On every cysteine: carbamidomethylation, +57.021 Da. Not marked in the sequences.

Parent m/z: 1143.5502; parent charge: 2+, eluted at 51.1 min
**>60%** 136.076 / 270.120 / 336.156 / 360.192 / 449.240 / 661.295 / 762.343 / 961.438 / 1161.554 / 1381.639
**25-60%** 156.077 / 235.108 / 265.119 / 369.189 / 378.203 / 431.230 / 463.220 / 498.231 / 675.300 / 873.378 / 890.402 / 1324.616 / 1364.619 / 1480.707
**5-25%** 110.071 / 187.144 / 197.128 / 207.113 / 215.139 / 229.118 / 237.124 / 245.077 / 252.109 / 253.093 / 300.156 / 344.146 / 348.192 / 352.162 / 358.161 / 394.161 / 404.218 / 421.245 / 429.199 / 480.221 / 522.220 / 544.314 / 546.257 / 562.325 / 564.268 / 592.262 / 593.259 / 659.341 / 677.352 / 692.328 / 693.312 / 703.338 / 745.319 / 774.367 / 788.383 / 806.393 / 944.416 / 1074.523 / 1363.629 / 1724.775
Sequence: LTYALDEVGYSIAQTYEVNH (prob. 99%)
PTMs: none
Calculated monoisotopic mass: 2285.0852 Da
Mass error: +0.3 ppm
Bonds covered: 18 of 19
Neutral mass: 2285.086 Da
Ion assignments: 360.192: b3-H2O | 136.076: Imm-Y | 1381.639: y12 | 270.120: y2 | 449.240: b4 | 961.438: y8 | 762.343: y6 | 336.156: internal TYA | 1161.554: y10 | 661.295: y5 | 156.077: y1 | 498.231: y4 | 369.189: y3 | 235.108: internal YA | 265.119: internal TY | 378.203: b3 | 463.220: internal YALD | 873.378: y7-NH3 | 1364.619: y12-NH3 | 890.402: y7 | 1480.707: y13 | 1324.616: y11 | 431.230: b4-H2O | 1074.523: y9 | 215.139: b2 | 253.093: y2-NH3 | 421.245: a4 | 358.161: internal LDE | 480.221: y4-H2O | 344.146: internal DEV | 1724.775: y15 | 237.124: internal TY-CO | 788.383: b7-H2O | 806.393: b7 | 252.109: y2-H2O | 245.077: internal DE | 197.128: b2-H2O | 229.118: internal LD | 394.161: internal TYE | 348.192: internal YAL | 429.199: internal ALDE | 677.352: b6 | 300.156: internal ALD | 544.314: b5-H2O | 659.341: b6-H2O | 110.071: Imm-H | 207.113: internal YA-CO | 944.416: y8-NH3 | 745.319: y6-NH3 | 1363.629: y12-H2O | 352.162: y3-NH3 | 562.325: b5 | 187.144: a2 | 522.220: internal QTYE

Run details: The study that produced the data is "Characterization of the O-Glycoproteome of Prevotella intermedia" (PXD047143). The sample analysed here came from Prevotella intermedia ATCC 25611 = DSM 20706. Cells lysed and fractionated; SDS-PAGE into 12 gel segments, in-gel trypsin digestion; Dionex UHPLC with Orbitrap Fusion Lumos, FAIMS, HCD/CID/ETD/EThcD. The sample: strain: ATCC 25611. Enzymatic digestion was performed using trypsin. Tandem mass spectra were obtained on Orbitrap Fusion Lumos.